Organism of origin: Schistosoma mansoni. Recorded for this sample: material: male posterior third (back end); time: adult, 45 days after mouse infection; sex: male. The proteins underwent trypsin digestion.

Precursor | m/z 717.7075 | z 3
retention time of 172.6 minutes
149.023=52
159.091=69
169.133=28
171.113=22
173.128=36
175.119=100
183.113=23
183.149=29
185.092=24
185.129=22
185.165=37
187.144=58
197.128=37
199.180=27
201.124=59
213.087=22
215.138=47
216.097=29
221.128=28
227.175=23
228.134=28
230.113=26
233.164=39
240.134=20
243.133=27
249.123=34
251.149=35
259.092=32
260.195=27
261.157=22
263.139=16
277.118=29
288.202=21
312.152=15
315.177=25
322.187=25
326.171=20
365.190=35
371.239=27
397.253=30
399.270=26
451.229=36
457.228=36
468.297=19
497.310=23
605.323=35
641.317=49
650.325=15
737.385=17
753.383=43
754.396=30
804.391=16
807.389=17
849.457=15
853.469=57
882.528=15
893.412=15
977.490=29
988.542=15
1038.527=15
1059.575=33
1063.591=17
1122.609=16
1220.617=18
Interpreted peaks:
260.20,y2
397.25,y3
468.30,y4
882.53,y8
228.13,b2
365.19,b3
650.33,b6
893.41,b8
159.09,immonium W
Peptide call: LNHLGDWGTQFGMLIAHLK - 90%
Modifications: none; Molecular formula: C99H151N27O25S; Calculated monoisotopic mass: 2150.1095 Da; Precursor mass error: -4.1 ppm; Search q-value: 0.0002; Taxon: Schistosoma mansoni; Stretches of unproven order: L1-N2, L4-D6, W7-G8, T9-F11, G12-I15, L18-K19